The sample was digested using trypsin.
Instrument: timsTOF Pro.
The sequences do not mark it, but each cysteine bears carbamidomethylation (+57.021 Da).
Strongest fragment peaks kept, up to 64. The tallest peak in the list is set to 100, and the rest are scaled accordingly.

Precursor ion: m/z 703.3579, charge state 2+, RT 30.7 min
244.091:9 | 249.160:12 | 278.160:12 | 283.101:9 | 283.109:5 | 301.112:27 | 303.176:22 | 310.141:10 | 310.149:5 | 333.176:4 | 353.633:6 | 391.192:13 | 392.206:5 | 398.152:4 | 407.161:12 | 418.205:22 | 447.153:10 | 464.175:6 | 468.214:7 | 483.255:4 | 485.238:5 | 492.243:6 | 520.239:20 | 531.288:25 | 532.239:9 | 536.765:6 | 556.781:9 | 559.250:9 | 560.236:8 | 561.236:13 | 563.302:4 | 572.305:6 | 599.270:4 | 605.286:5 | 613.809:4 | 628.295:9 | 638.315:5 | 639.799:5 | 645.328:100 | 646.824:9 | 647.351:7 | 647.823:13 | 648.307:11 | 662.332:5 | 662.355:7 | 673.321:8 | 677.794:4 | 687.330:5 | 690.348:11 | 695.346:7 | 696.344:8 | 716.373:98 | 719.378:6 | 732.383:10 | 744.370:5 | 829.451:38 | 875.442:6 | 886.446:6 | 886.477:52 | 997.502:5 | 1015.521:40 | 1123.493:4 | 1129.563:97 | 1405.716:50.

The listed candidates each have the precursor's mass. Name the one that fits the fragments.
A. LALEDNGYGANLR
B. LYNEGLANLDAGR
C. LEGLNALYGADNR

The peptide is LYNEGLANLDAGR (B). b and y ions that find a matching peak: 1 for A, 14 for B and 2 for C.

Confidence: very strong
Annotated peaks:
* 244.091 = NE internal
* 249.160 = a2+
* 301.112 = NEG internal
* 303.176 = y3+
* 391.192 = b3+
* 418.205 = y4+
* 492.243 = a4+
* 520.239 = b4+
* 531.288 = y5+
* 559.250 = b5-H2O+
* 560.236 = b5-NH3+
* 628.295 = y6-NH3+
* 645.328 = y6+
* 646.824 = y12++
* 662.355 = a6+
* 673.321 = b6-NH3+
* 690.348 = b6+
* 716.373 = y7+
* 744.370 = b7-NH3+
* 829.451 = y8+
* 875.442 = b8+
* 886.477 = y9+
* 997.502 = y10-H2O+
* 1015.521 = y10+
* 1129.563 = y11+
* 1405.716 = precursor+